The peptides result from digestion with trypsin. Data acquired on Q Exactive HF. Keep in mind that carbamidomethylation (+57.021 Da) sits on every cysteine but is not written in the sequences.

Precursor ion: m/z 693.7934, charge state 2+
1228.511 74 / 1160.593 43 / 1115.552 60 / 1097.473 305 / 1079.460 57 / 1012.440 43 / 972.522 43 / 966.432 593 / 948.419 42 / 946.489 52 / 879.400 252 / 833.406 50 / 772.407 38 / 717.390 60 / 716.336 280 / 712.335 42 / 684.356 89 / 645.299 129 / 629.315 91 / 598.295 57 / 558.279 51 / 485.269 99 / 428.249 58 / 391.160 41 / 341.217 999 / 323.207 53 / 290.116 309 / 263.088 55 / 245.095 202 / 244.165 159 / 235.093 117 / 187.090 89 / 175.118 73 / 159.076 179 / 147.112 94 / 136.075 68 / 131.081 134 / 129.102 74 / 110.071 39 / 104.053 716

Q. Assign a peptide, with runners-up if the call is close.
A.
* SAMMSYACGSPPK 99%

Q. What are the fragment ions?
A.
147.112: y1 +K
244.165: y2 +P
341.217: y3 +P
428.249: y4 +S
485.269: y5 +G
645.299: y6 +C
716.336: y7 +A
879.400: y8 +Y
966.432: y9 +S
1097.473: y10 +M
1228.511: y11 +M
159.076: b2 +SA
290.116: b3 +M
129.102: y1-H2O
323.207: y3-H2O
948.419: y9-H2O
1079.460: y10-H2O
131.081: a2
235.093: int. MM-CO
263.088: int. MM
104.053: imm(M)
136.075: imm(Y)